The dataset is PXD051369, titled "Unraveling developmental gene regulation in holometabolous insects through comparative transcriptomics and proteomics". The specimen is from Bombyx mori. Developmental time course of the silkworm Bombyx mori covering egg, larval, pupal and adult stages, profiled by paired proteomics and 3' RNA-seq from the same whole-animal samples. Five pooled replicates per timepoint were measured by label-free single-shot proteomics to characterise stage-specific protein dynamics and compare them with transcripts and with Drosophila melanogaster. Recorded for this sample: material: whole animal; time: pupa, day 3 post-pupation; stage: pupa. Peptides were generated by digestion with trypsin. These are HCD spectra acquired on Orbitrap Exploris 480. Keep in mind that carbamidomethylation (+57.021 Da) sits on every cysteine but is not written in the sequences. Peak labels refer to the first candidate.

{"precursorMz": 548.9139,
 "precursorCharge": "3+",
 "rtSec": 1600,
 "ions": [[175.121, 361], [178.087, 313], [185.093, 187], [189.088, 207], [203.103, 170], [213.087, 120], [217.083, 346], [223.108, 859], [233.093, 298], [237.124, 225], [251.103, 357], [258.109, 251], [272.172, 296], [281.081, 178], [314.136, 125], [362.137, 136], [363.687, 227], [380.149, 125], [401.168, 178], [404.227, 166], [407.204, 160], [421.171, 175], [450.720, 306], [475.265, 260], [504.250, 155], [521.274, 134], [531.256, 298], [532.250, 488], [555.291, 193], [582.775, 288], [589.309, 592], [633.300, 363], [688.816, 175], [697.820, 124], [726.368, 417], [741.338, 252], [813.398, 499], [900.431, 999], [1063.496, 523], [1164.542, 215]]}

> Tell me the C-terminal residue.
It is arginine (R).

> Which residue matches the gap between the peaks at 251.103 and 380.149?
The gap equals 129.046 and corresponds to glutamate (E), which has a residue mass of 129.043.

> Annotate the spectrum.
  175.12 y1 +R
  404.23 y3 +TQ
  475.27 y4 +A
  589.31 y5 +N
  726.37 y6 +H
  363.69 y6^2
  813.40 y7 +S
  407.20 y7^2
  900.43 y8 +S
  450.72 y8^2
  1063.50 y9 +Y
  532.25 y9^2
  1164.54 y10 +T
  582.78 y10^2
  633.30 y11^2 +T
  697.82 y12^2 +E
  741.34 y13^2 +S
  251.10 b2 +YS
  380.15 b3 +E
  688.82 y12-H2O^2
  233.09 b2-H2O
  362.14 b3-H2O
  223.11 a2
  185.09 int. TT-H2O
  189.09 int. SE-CO
  203.10 int. TT
  217.08 int. SE

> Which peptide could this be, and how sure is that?
1. YSETTYSSHNATQR, probability 99%